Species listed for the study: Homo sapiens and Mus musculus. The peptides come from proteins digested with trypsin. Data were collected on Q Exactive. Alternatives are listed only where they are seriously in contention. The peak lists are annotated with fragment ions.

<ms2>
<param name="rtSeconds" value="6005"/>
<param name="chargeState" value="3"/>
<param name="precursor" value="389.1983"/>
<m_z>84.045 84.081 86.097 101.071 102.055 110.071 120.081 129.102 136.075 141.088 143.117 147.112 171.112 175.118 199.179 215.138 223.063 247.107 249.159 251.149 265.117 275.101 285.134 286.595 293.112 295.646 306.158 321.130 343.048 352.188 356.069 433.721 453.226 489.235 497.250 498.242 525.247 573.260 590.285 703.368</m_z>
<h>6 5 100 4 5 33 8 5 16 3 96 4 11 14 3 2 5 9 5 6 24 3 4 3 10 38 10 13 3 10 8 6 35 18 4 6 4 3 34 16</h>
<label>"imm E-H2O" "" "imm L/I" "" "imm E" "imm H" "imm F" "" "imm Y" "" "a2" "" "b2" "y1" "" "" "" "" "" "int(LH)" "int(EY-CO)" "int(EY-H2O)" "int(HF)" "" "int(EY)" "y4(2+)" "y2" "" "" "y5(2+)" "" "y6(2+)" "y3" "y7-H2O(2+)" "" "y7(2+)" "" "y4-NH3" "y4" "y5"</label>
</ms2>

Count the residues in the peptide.
Length: 9 residues.

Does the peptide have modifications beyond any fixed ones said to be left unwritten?
No, there is none to report.

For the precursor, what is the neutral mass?
Using (m/z − 1.00728) × 3, the mass is 1164.573 Da.

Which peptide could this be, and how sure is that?
GLEYLHFMR 99%

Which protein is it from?
Serine/threonine-protein kinase 3 (STK3, Q13188, Homo sapiens), residues 133 to 141; number of other genes with the same peptide: 3.